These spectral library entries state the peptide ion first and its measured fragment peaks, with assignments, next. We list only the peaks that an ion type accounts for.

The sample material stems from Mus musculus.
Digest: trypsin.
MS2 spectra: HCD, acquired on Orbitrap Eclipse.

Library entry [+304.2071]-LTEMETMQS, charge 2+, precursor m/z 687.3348
205.100 10 TM-CO internal
213.087 6 TE-H2O internal
215.085 2 TM-H2O internal
216.098 31 y2-H2O
217.082 19 y2-NH3
231.098 3 TE internal
233.096 6 TM internal
234.108 9 y2
243.080 4 EM-H2O internal
260.106 8 MQ internal
261.090 5 EM internal
305.215 6 whole tag
344.128 6 TEM-H2O internal
347.138 3 y3-H2O
348.122 3 y3-NH3
362.138 2 TEM internal
390.304 8 a1
418.299 30 b1
491.350 2 a2
501.335 7 b2-H2O
519.346 18 b2
620.394 9 a3
630.379 8 b3-H2O
648.389 100 b3
751.434 9 a4
761.418 4 b4-H2O
779.429 54 b4
880.477 13 a5
890.460 2 b5-H2O
908.471 65 b5
981.524 8 a6
991.508 34 b6-H2O
1009.519 27 b6
1122.549 2 b7-H2O
1140.560 1 b7
Match probability: 0.99